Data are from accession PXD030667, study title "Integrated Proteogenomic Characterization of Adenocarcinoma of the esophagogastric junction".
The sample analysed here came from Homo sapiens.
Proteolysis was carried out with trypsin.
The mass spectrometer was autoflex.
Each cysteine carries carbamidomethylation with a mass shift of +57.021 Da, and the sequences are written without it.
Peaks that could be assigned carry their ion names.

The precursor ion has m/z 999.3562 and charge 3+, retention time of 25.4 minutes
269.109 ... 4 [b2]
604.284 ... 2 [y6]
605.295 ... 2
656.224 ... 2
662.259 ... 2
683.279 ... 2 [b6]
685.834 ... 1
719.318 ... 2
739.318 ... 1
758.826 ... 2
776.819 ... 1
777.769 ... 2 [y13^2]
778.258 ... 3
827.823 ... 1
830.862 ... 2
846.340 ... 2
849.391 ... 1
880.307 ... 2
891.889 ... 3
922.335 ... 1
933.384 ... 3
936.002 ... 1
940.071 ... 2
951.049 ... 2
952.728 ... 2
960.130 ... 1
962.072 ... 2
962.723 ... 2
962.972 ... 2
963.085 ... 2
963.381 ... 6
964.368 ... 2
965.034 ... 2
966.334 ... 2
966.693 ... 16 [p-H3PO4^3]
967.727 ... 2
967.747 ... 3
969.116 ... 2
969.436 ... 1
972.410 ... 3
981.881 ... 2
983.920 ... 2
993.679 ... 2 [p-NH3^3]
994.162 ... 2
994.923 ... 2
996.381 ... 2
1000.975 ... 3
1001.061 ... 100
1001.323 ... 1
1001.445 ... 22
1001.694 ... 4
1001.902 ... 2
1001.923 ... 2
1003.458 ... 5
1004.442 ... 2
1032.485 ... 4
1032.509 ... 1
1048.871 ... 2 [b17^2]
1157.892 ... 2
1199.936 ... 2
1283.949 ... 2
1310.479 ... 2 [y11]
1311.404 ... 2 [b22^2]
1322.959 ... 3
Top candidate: MHDGELEEQEEDDEKS[Phospho]DS[Phospho]EGGDLDK
ID confidence: 90%
Modified residues: phosphorylation on S16 and phosphorylation on S18
Bonds covered: 7 of 24
Protein: Midasin (MDN1, Q9NU22)
Taxon: Homo sapiens
Neutral mass: 2995.047 Da
Residues the ladder does not order: M1-H2, D3-L6, E7-D12, D13-E14, K15-D17, S18-E19, G20-D22, L23-K25